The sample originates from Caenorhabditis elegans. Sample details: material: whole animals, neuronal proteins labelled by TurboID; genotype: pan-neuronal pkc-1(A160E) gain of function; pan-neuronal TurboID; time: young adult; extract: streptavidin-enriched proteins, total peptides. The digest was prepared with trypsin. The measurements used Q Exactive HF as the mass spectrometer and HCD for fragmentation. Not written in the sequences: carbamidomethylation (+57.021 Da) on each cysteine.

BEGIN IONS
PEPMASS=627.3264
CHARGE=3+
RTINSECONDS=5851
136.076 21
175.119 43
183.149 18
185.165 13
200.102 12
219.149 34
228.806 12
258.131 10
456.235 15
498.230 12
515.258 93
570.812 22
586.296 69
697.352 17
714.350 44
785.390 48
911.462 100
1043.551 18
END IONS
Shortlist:
1) IVHFEAVDIAAQAPNER [90%]
Modifications: none
Calculated mass: 1878.9588 Da
Taxon: Caenorhabditis elegans
Neutral mass: 1878.957 Da
Residues whose order the peaks leave open: I1-D8, I9-A10, P14-E16
Interpreted peaks: y1 175.119 | a2 185.165 | internal AQ 200.102 | y4(2+) 258.131 | b8(2+) 456.235 | y4-NH3 498.230 | y4 515.258 | y5 586.296 | y6 714.350 | y7 785.390 | b8 911.462